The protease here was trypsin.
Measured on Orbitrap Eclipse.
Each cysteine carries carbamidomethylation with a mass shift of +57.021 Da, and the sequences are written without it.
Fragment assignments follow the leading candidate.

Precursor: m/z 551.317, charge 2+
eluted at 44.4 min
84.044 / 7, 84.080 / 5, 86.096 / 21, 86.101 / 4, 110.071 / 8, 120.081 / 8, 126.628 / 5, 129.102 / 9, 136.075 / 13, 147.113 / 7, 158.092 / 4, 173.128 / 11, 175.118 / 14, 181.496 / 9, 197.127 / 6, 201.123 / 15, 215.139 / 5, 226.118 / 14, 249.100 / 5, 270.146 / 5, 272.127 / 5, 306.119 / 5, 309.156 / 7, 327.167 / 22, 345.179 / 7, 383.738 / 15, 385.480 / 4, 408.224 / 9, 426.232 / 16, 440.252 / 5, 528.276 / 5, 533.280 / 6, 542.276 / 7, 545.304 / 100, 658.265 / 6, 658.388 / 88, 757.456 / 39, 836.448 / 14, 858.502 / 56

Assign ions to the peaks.
175.118  y1 +R
545.304  y5
658.388  y6 +L
757.456  y7 +V
858.502  y8 +T
345.179  b4
158.092  y1-NH3
528.276  y5-NH3
226.118  b3-H2O
327.167  b4-H2O
426.232  b5-H2O
173.128  internal VT-CO
201.123  internal VT
86.096  L/I immonium

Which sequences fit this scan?
GSVTVLPSSVR, probability 99%

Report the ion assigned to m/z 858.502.
The signal at m/z 858.502 corresponds to y8, namely the last 8 residues (TVLPSSVR), charge 1+.

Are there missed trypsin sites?
No.

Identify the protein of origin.
Uncharacterized protein (TGME49_270050, S8EY94), residues 309 to 319.